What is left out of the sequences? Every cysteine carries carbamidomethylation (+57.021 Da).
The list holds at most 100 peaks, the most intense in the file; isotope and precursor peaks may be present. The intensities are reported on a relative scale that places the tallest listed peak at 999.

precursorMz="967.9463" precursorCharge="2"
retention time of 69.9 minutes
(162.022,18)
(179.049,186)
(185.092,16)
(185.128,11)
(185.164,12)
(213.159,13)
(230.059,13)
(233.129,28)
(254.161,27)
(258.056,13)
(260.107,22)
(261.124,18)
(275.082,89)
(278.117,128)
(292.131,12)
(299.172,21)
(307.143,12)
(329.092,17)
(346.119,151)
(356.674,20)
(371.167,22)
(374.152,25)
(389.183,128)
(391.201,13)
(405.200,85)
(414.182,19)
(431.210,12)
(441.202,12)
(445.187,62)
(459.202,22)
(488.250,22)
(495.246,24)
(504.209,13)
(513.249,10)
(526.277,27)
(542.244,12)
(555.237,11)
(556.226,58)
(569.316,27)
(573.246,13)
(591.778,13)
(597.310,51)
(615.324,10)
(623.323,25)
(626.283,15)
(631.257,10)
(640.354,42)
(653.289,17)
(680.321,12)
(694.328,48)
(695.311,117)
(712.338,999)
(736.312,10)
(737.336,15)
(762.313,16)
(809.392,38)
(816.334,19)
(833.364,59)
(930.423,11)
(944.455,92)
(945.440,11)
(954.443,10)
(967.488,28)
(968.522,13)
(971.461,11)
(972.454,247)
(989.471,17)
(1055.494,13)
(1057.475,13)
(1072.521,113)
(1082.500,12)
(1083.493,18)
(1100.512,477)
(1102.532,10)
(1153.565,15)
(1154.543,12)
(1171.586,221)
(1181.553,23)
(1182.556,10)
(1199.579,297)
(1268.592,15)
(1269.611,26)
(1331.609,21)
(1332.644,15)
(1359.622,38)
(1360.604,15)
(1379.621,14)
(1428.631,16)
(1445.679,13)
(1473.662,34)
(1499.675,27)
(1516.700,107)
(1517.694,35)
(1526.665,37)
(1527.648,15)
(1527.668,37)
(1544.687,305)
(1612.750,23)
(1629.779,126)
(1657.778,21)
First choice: RPSANADPYQVCNAIVC
Estimated confidence: 0.99
Matched intensity: 83%
Bond coverage: 13 of 16
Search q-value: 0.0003
From protein: Glutamine synthetase (g.12758, A0A1B6FKB6)
Order not fixed by the main ion series: R1-P2, S3-N5
Peak annotations:
- b7+, 712.338
- b10+, 1100.512
- b14+, 1544.687
- b11+, 1199.579
- b9+, 972.454
- a11+, 1171.586
- y1+, 179.049
- CNA internal, 346.119
- y2+, 278.117
- PYQ internal, 389.183
- a15+, 1629.779
- b7-NH3+, 695.311
- a10+, 1072.521
- a14+, 1516.700
- a9+, 944.455
- CN internal, 275.082
- b8++, 405.200
- VCNA internal, 445.187
- b6+, 597.310
- b7-H2O+, 694.328
- b12+, 1359.622
- b8+, 809.392
- a14+ iso1, 1517.694
- b13+, 1473.662
- PY-CO internal, 233.129
- a6+, 569.316
- b5+, 526.277
- b2+, 254.161
- VCN internal, 374.152
- CNAI internal, 459.202
- y2-H2O+, 260.107
- PYQV internal, 488.250
- NAI internal, 299.172
- a12+, 1331.609
- b15+, 1657.778
- b10-NH3+, 1083.493
- PY internal, 261.124
- PS internal, 185.092
- b13++, 737.336
- DPYQ internal, 504.209
- y3+, 391.201
- IV internal, 213.159
- b11-NH3++, 591.778
- b10-NH3++, 542.244
- b10-H2O+, 1082.500
- IV-CO internal, 185.164
- YQ internal, 292.131
- AI internal, 185.128
- b9-H2O+, 954.443
- y6+, 736.312

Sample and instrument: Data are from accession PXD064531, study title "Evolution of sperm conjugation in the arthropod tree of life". Sample conditions: organism: Cuerna striata; material: spermatostyles (pooled from several males); extract: SDS-PAGE gel slice, in-gel tryptic digest; fraction: gel slice 2. Peptides were generated by digestion with trypsin. Acquired on Orbitrap Fusion Lumos.